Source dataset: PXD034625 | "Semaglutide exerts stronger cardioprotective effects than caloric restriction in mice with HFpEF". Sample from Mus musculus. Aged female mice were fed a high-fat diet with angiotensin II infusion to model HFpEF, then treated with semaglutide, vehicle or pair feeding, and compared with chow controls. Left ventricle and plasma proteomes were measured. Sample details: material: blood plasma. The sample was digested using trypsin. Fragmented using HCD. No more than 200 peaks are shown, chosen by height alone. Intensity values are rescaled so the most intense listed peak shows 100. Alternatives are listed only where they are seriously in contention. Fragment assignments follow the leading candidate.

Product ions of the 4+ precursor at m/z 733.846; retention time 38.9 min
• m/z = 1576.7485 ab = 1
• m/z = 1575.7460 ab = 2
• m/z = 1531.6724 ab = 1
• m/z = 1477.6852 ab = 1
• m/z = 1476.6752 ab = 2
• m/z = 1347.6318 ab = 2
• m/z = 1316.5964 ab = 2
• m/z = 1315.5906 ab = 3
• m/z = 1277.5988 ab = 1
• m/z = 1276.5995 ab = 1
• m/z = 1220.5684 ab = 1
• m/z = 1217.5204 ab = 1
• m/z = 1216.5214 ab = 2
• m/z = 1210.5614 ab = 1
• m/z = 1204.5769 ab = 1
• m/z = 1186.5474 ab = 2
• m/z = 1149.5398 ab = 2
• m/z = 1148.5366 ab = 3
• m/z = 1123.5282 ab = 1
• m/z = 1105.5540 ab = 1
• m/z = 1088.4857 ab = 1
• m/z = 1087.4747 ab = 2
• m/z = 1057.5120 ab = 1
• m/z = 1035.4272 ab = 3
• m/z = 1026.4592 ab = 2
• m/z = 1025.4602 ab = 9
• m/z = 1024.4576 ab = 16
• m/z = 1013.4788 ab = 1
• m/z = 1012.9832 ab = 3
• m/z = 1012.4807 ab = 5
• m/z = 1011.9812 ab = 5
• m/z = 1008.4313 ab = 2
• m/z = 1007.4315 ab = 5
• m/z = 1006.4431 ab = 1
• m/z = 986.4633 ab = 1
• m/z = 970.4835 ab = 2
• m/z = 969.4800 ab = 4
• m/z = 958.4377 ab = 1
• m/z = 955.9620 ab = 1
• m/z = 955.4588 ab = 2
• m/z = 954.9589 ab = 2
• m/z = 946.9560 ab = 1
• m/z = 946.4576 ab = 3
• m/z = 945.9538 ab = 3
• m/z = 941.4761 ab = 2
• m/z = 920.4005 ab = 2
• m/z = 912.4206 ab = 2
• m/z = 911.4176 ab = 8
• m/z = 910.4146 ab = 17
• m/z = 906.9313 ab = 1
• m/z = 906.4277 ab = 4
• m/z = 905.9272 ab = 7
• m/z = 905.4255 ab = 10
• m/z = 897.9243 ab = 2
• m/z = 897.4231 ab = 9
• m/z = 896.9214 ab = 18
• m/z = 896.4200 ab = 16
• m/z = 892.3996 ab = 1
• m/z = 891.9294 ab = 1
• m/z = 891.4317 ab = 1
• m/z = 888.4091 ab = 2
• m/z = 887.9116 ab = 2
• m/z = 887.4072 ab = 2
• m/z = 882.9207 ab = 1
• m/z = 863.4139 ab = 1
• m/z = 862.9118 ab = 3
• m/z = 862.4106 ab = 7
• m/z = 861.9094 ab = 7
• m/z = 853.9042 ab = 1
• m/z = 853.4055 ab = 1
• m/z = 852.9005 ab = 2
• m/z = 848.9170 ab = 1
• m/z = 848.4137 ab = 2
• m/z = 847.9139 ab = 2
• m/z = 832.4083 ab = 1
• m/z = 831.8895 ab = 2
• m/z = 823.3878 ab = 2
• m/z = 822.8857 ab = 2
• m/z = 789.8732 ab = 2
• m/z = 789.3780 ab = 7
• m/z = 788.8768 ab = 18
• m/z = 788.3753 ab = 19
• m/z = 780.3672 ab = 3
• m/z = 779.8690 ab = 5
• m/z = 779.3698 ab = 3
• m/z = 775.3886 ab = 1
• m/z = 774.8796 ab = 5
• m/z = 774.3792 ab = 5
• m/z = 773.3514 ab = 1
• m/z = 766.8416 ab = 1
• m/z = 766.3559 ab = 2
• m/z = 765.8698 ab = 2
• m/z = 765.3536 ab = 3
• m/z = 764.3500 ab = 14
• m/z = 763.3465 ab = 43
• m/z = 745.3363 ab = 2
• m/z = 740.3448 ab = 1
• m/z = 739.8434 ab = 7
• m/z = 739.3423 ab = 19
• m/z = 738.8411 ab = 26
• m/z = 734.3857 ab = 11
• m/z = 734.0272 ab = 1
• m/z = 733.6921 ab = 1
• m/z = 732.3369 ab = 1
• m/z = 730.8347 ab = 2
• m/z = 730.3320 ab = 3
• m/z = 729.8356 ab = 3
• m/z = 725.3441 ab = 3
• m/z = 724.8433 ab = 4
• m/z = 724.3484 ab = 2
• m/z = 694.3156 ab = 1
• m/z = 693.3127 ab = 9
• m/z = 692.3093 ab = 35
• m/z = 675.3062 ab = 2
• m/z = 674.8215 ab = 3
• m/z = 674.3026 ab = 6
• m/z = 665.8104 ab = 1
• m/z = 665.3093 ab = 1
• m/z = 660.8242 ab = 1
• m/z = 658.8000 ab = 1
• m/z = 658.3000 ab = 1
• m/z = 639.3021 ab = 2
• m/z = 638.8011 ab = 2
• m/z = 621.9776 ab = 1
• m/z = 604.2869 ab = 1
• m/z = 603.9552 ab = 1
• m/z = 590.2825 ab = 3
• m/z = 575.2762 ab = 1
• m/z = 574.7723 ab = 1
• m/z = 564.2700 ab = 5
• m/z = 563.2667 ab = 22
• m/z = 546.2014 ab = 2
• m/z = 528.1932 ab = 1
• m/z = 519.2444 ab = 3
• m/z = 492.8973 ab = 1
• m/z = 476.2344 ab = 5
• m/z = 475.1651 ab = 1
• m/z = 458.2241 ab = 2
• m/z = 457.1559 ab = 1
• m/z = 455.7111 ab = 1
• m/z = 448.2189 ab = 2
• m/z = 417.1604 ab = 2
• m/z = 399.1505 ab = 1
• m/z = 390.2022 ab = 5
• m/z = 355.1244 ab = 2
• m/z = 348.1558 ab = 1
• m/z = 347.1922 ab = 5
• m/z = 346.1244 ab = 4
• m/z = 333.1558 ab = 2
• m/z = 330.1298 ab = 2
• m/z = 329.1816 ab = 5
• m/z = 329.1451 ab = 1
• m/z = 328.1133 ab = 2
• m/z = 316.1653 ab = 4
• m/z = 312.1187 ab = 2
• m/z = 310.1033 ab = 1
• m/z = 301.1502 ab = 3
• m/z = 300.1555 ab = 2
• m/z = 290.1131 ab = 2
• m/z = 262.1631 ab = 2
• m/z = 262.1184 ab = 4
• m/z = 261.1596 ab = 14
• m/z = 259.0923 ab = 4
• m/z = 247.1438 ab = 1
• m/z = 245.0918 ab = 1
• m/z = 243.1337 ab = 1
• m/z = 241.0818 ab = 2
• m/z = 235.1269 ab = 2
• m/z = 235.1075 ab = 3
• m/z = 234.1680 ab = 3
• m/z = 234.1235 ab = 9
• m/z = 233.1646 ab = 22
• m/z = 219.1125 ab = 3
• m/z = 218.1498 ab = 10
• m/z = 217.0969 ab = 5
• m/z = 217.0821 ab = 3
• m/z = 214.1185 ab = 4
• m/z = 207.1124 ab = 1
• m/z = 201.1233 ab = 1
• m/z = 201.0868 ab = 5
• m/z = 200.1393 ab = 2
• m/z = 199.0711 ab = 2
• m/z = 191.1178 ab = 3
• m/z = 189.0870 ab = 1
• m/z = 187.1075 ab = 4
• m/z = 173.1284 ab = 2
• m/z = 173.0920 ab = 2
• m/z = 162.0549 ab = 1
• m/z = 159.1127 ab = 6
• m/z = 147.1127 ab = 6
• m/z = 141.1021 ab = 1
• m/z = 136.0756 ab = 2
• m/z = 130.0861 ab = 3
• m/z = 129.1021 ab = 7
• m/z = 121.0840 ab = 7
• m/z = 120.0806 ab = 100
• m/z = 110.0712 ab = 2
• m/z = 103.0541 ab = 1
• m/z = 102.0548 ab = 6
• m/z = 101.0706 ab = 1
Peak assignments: immonium F 120.08 | y7 763.35 | y6 692.31 | b12++ 738.84 | a2 233.16 | y5 563.27 | b13++ 788.38 | b12++ M+1 739.34 | b15-H2O++ M+1 896.92 | b13++ M+1 788.88 | y8 910.41 | b15-H2O++ 896.42 | y9 1024.46 | y7 M+1 764.35 | b2 261.16 | y2 218.15 | b15++ 905.43 | b15-H2O++ M+2 897.42 | y6 M+1 693.31 | y9 M+1 1025.46 | internal-NF-CO 234.12 | y8 M+1 911.42 | immonium F M+1 121.08 | b15++ M+1 905.93 | b12++ M+2 739.84 | b14++ M+1 862.41 | y1-H2O 129.10 | b13++ M+2 789.38 | b14++ 861.91 | y1 147.11 | y6-H2O 674.30 | immonium E 102.05 | internal-SV-CO 159.11 | internal-FS-H2O 217.10 | b17++ M+1 1012.48 | y3-H2O 329.18 | b17++ 1011.98 | b3 390.20 | b13-NH3++ 779.87 | y9-NH3 1007.43 | internal-EA 201.09 | y3 347.19 | y4 476.23 | y5 M+1 564.27 | internal-ESE 346.12 | internal-SV 187.11 | b15++ M+2 906.43 | internal-EE 259.09 | internal-VN 214.12 | internal-NF 262.12 | b12-NH3++ 730.33 | b13-H2O++ 779.37 | internal-FA-CO 191.12 | b4 519.24 | b9 1148.54 | b14++ M+2 862.91 | internal-FA 219.11 | internal-FS 235.11 | b5 590.28 | internal-ES 217.08 | b13-NH3++ M+1 780.37 | internal-SVN 301.15 | b12-H2O++ 729.84 | a2 M+1 234.17 | b16-H2O++ 945.95 | y1-NH3 130.09 | y7 M+2 765.35 | b16-H2O++ M+1 946.46 | b17++ M+2 1012.98 | b10++ 638.80 | b12-NH3++ M+1 730.83 | internal-EEA 330.13 | internal-AESE 417.16 | b15-H2O++ M+3 897.92 | b13++ M+3 789.87 | immonium Y 136.08 | b13 1575.75 | b16++ M+1 955.46 | b9 M+1 1149.54 | y7-H2O 745.34 | internal-EA-CO 173.09 | internal-EE-H2O 241.08 | internal-NFA 333.16 | immonium H 110.07 | b2 M+1 262.16 | internal-EEA-H2O 312.12 | b12 1476.68 | y6-H2O M+1 675.31 | internal-ESE-H2O 328.11 | b14-H2O++ 852.90 | b10++ M+1 639.30 | y7 M+3 766.36 | y4-H2O 458.22 | y8 M+2 912.42 | y9 M+2 1026.46 | internal-FSVN 448.22 | internal-AEV 300.16 | b11 1347.63 | b16++ 954.96 | y2-H2O 200.14 | internal-NF-CO M+1 235.13 | internal-ES-H2O 199.07 | y9-NH3 M+1 1008.43 | b17++ M+3 1013.48 | internal-QAE 329.15 | y11 1210.56 | b10 1276.60 | internal-FS-CO 207.11 | b14-H2O++ M+1 853.41 | b12+++ 492.90 | y6 M+2 694.32 | b9++ 574.77 | y2-NH3 201.12 | b16-H2O++ M+2 946.96 | b11-NH3++ 665.81 | b21-NH3++ 1220.57 | y10 1123.53 | internal-FAE 348.16 | internal-LE 243.13 | b15+++ M+1 604.29 | y8++ 455.71 | b15+++ 603.96 | y8-H2O 892.40 | internal-ES-CO 189.09 | b12 M+1 1477.69 | y9-H2O 1006.44 | b16++ M+2 955.96 | immonium Q 101.07 | internal-ESEE 475.17 | b15++ M+3 906.93 | internal-VF 247.14 | b13 M+1 1576.75 | b14++ M+3 863.41 | b12++ M+3 740.34 | b10 M+1 1277.60 | b14-H2O++ M+2 853.90 | b11-H2O++ 665.31 | b9++ M+1 575.28
Candidates:
  FLEEAKNH[+15.9949]YQAEVFSVNFAESEEAK, 0.55
  something unlisted, 0.45
Precursor neutral mass: 2931.355 Da